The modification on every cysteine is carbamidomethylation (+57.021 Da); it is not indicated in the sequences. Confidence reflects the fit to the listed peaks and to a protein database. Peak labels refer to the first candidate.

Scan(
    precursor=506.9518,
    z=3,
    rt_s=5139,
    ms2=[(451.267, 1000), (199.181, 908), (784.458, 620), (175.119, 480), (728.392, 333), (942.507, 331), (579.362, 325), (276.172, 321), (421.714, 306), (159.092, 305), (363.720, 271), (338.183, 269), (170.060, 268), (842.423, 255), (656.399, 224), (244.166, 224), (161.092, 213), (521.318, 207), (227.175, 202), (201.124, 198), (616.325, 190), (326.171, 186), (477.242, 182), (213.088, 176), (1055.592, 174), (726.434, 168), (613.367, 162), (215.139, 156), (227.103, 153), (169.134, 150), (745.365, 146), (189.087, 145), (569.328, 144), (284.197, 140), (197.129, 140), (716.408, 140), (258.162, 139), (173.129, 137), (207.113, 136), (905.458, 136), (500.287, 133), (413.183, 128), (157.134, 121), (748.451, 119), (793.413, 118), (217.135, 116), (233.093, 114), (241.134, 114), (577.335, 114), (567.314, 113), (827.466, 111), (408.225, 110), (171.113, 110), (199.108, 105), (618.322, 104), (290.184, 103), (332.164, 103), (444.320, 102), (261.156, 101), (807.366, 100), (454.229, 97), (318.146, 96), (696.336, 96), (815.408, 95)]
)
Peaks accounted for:
mz,ion
175.12,y1
338.18,y2
451.27,y3
579.36,y4
290.18,y4^2
726.43,y5
363.72,y5^2
942.51,y7
1055.59,y8
189.09,b2
577.34,b5
793.41,b7
318.15,b3-H2O
161.09,a2
Top candidate: TSFKITDFKIYR - secure, 99%
Mods: none
Molecular formula: C72H111N17O19
Matched intensity: 29%
Bonds covered: 8 of 11
Measured neutral mass: 1517.834 Da

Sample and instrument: Enzyme used for proteolysis: trypsin. MS instrument: Q Exactive.